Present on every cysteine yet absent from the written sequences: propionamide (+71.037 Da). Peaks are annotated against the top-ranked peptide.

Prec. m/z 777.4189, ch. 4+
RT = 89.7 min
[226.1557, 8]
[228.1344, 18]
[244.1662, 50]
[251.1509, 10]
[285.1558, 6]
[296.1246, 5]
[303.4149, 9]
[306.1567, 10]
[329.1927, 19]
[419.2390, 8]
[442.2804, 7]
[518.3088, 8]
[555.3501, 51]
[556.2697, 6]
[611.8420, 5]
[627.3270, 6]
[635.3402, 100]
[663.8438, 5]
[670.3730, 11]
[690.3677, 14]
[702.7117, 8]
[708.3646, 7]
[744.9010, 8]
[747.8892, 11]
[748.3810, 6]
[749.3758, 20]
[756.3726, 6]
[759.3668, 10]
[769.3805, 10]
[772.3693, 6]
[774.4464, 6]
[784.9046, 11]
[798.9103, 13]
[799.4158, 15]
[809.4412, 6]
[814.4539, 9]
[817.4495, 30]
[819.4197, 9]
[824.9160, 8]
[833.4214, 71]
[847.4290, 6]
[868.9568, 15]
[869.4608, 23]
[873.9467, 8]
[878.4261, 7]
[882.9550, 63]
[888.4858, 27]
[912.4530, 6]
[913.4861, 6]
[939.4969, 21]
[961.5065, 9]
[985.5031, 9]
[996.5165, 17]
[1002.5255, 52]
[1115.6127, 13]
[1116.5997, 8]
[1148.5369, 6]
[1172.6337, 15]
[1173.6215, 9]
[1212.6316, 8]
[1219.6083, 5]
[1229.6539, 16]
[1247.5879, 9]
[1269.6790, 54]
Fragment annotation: {"y2 +PK": 244.1662, "y5 +PTL": 555.3501, "y6 +D": 670.3730, "y7 +F": 817.4495, "y8 +A": 888.4858, "y9 +N": 1002.5255, "y10 +L": 1115.6127, "y11 +N": 1229.6539, "b3 +APH": 306.1567, "b4 +L": 419.2390, "b5 +V": 518.3088, "b8 +GPH": 809.4412, "b15 2+": 747.8892, "b18 2+ +GGG": 833.4214, "b19 2+ +V": 882.9550, "b20 2+ +I": 939.4969, "b21 2+ +N": 996.5165, "y2-H2O": 226.1557, "y9-NH3": 985.5031, "y11-NH3": 1212.6316, "b18-NH3 2+": 824.9160, "b19-H2O 2+": 873.9467, "IN internal": 228.1344, "HL internal": 251.1509}
Suggested sequence: APHLVGPHLGLETGN(deam)GGGVINLNAFDPTLPK
Probability: 90%
Other candidates: none
Mass error: +7.0 ppm
Explained intensity: 51%
Backbone bonds with an ion: 15 of 30
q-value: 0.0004
Precursor neutral mass: 3105.646 Da
Residues the ladder does not order: A1-H3, G6-H8, L9-N15, P27-L29, P30-K31

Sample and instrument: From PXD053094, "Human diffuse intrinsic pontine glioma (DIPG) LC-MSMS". The sample comes from Homo sapiens. Recorded for this sample: material: anti-Flag immunoprecipitate from whole-cell lysate; extract: Flag affinity pull-down, SDS-PAGE gel bands. The proteins underwent trypsin digestion. How were the spectra acquired? On Q Exactive HF, using HCD.